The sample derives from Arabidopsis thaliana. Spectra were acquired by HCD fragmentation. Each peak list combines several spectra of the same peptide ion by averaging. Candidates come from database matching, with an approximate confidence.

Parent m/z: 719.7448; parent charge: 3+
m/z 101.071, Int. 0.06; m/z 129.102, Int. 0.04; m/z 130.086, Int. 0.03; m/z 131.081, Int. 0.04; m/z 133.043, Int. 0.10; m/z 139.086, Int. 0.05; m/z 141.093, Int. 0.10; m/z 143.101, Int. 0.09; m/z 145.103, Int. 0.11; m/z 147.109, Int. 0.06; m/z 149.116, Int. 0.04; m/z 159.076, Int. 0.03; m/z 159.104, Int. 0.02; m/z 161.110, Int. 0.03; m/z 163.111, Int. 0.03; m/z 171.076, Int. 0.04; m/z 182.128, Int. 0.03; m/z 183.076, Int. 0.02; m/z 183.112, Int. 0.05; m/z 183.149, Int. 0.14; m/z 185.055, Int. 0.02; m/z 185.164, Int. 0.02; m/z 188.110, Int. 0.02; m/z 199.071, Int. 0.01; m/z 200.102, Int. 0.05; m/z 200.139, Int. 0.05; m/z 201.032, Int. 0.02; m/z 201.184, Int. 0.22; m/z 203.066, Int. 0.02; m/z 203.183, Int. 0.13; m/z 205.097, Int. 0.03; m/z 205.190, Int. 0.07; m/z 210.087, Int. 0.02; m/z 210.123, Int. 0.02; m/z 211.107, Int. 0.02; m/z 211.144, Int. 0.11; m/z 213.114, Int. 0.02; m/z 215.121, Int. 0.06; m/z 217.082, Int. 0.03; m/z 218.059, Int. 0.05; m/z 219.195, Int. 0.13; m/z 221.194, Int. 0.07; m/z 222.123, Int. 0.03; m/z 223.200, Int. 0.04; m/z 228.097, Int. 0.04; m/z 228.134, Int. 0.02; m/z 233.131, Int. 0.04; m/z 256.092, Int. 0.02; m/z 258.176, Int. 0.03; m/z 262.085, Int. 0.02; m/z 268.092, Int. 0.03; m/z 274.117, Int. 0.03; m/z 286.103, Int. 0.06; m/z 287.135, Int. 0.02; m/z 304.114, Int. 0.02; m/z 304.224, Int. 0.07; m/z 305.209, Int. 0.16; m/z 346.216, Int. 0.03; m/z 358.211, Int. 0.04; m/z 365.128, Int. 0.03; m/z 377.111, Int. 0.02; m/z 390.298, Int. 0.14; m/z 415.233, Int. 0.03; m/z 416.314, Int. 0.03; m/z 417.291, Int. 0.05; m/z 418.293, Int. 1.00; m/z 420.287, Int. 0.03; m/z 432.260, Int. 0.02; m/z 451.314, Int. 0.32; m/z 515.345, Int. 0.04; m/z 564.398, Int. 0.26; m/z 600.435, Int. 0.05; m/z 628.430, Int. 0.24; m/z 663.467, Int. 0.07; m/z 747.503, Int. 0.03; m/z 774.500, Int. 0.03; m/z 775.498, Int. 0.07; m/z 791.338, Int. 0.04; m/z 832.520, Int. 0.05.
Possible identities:
1) [+304.2054]-LPLFGC[+57.0215]TDSAQVLK[+304.2054] | almost certain
Bond coverage: 8 of 13
Explained peaks: 101.07 immonium Q | 131.08 int. SA-CO | 133.04 immonium C(cam) | 159.08 int. SA | 183.15 int. PL-CO | 185.06 int. DS-H2O | 199.07 int. TD-H2O | 200.10 int. AQ | 200.14 int. QV-CO | 203.07 int. DS | 205.10 int. FG | 211.14 int. PL | 217.08 int. TD | 218.06 int. GC[+57.0215] | 228.13 int. QV | 262.09 int. C[+57.0215]T | 286.10 int. TDS-H2O | 287.14 int. SAQ | 304.11 int. TDS | 305.21 whole tag | 358.21 int. PLF | 365.13 int. FGC[+57.0215] | 377.11 int. C[+57.0215]TD | 390.30 a1+ | 415.23 int. PLFG | 418.29 b1+ | 451.31 y1+ | 515.35 b2+ | 564.40 y2+ | 600.44 a3+ | 628.43 b3+ | 663.47 y3+ | 747.50 a4+ | 774.50 y4-NH3+ | 775.50 b4+ | 832.52 b5+